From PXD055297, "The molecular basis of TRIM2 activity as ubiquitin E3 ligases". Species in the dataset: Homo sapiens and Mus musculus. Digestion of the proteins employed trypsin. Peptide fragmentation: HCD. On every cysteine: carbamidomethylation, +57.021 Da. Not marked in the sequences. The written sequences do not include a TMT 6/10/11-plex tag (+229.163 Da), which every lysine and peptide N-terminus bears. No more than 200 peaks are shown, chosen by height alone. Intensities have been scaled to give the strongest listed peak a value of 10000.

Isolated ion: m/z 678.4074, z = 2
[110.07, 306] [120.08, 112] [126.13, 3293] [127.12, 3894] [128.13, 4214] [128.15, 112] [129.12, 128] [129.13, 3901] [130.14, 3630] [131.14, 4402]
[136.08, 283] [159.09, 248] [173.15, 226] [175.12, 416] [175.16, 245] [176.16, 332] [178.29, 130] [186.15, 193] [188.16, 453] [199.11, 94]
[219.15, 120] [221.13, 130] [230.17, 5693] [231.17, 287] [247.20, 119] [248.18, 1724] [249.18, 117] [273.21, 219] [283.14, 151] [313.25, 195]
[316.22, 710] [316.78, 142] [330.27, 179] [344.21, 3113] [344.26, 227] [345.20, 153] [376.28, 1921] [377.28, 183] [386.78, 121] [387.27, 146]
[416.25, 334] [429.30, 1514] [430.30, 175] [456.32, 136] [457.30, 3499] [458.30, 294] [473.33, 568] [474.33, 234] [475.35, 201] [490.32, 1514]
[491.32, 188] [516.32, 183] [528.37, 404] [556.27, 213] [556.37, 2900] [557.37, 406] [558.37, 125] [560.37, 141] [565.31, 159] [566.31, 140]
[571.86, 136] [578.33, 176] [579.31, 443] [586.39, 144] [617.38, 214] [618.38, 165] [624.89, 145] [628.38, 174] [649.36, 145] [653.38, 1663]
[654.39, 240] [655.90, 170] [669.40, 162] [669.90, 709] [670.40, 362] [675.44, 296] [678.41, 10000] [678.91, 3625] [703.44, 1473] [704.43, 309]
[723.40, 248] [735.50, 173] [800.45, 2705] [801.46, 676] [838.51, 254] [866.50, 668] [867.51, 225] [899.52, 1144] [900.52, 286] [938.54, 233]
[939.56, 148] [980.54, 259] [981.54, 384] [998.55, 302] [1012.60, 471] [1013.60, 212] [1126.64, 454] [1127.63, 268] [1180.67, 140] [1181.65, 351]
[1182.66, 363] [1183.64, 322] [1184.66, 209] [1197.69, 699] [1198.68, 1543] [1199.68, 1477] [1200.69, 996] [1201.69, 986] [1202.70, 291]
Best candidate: NLVFYNK
ID confidence: firm
Close rivals: none found
Calculated mass: 1354.8015 Da
Explained intensity: 77%
Backbone bonds with an ion: 6 of 6
Ion assignments:
imm F: 120.08
reporter ion: 126.13
reporter ion: 127.12
reporter ion: 128.13
reporter ion: 129.13
reporter ion: 130.14
reporter ion: 131.14
imm Y: 136.08
intact tag: 230.17
intact tag isotope: 231.17
a1: 316.22
b1: 344.21
y1: 376.28
y1 isotope: 377.28
a2: 429.30
b2: 457.30
b2 isotope: 458.30
y2: 490.32
y2 isotope: 491.32
a3: 528.37
b3: 556.37
b3 isotope: 557.37
y3: 653.38
y3 isotope: 654.39
precursor-H2O++: 669.40
precursor-NH3++: 669.90
precursor-NH3++ isotope: 670.40
a4: 675.44
precursor++: 678.41
precursor++ isotope: 678.91
b4: 703.44
b4 isotope: 704.43
y4: 800.45
y4 isotope: 801.46
a5: 838.51
b5: 866.50
b5 isotope: 867.51
y5: 899.52
y5 isotope: 900.52
b6: 980.54
y6: 1012.60